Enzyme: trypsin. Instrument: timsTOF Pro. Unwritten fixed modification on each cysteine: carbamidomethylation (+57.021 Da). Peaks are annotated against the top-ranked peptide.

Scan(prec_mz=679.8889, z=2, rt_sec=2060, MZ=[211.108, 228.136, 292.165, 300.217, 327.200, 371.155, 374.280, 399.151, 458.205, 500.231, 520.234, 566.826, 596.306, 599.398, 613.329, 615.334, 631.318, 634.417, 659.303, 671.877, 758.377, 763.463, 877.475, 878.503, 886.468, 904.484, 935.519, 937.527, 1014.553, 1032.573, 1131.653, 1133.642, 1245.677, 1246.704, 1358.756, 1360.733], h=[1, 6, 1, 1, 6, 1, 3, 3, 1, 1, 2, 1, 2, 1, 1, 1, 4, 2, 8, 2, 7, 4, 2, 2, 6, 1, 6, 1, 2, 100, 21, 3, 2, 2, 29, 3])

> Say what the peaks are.
374.28  y_3 +VKK
634.42  y_5 +FL
763.46  y_6 +E
878.50  y_7 +D
935.52  y_8 +G
1032.57  y_9 +P
1131.65  y_10 +V
1245.68  y_11 +N
228.14  b_2 +IN
327.20  b_3 +V
596.31  b_6 +PGD
1014.55  y_9-H2O
211.11  b_2-NH3
399.15  internal PGDE
659.30  internal PGDEFL

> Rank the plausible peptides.
INVPGDEFLVKK - high